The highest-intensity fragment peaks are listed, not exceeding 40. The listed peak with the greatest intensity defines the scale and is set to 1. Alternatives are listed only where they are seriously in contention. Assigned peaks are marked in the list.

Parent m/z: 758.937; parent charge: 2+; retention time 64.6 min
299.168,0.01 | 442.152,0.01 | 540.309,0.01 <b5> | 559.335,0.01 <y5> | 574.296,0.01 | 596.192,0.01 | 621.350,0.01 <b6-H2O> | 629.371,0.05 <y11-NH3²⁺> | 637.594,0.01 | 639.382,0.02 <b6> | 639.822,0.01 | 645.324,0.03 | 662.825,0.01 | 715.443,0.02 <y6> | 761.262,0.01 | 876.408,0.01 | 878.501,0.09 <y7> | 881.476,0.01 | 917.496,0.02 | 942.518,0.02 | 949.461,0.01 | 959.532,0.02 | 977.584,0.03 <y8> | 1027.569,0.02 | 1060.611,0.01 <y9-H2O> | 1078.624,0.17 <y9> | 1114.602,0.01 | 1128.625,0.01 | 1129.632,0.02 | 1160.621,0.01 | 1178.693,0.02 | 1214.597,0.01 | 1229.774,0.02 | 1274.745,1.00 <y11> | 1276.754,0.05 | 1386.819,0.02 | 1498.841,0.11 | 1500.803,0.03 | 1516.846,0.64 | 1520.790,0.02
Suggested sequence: EIPVTVYRPTLTK 0.99
Mods: none; Elemental formula: C70H117N17O20; Explained intensity: 54%; Backbone bonds with an ion: 6 of 12; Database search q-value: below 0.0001; Precursor neutral mass: 1515.859 Da

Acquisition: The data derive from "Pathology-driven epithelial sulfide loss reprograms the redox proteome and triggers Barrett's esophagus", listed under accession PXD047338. Species: Homo sapiens. The sample: material: esophageal biopsy. Protein cleavage by trypsin. Instrument = timsTOF Pro 2.